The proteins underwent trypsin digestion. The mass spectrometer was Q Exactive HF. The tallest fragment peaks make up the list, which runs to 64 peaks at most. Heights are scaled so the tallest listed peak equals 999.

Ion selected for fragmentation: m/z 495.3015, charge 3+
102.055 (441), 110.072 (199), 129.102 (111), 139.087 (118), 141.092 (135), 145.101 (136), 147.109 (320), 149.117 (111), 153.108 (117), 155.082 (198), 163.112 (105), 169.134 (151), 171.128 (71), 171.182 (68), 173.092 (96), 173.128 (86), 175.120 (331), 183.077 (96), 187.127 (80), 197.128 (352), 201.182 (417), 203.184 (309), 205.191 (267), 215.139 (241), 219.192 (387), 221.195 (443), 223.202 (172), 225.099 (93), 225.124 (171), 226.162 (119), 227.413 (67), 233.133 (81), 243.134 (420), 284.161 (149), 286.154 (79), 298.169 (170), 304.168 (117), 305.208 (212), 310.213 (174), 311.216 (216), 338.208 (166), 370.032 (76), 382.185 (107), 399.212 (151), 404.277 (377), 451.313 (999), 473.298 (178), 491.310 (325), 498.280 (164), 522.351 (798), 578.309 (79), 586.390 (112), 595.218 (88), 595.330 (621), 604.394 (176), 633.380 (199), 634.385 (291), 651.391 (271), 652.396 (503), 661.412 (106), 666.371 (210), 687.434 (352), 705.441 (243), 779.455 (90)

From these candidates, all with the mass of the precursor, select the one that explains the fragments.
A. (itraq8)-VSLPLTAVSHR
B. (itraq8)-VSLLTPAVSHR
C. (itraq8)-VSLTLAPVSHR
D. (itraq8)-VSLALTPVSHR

Option C. Count the b and y ions that match: 6 for A, 7 for B, 11 for C and 8 for D.

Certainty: 0.99
Matched peaks: [(175.120, "y1"), (399.212, "y3"), (498.280, "y4"), (595.330, "y5"), (298.169, "y5++"), (666.371, "y6"), (779.455, "y7"), (404.277, "b1"), (491.310, "b2"), (604.394, "b3"), (705.441, "b4"), (382.185, "y3-NH3"), (578.309, "y5-NH3"), (473.298, "b2-H2O"), (586.390, "b3-H2O"), (687.434, "b4-H2O"), (284.161, "int. PVS"), (110.072, "H immonium")]